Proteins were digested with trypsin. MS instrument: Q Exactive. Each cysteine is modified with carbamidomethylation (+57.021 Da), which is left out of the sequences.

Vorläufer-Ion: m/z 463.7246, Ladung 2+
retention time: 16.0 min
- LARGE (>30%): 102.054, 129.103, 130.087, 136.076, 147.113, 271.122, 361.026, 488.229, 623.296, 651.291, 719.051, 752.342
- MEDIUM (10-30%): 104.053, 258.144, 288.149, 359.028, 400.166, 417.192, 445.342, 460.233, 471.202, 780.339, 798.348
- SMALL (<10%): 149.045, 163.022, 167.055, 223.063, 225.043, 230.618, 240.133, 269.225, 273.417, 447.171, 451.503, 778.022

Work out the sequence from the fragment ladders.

The neutral mass of the precursor (m/z 463.7246, 2+) is 925.435 Da.

b ions: N-terminus first, starting mass one proton (1.007):
b2 288.149: +287.142 = a gap consistent with M + R, or T + W
b3 417.192: +129.043 = E
b4 488.229: +71.037 = A
b5 651.291: +163.062 = Y
b6 780.339: +129.048 = E
From the last b ion up to MH+ less water: 128.09 = K

That gives [287.142]EAYEK; these steps do not settle the rest.

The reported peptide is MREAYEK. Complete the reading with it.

287.142 Da is MR, whose residues add up to 287.142.
Peptide mass: 925.433 Da (calculated).

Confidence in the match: 99%
Ions assigned: imm(E) (102.05); imm(M) (104.05); y1-18 (129.10); y1-17 (130.09); imm(Y) (136.08); y1 (147.11); y2-18 (258.14); b2-17 (271.12); b2 (288.15); b3-17 (400.17); b3 (417.19); a4 (460.23); b4-17 (471.20); b4 (488.23); a5 (623.30); b5 (651.29); a6 (752.34); b6 (780.34)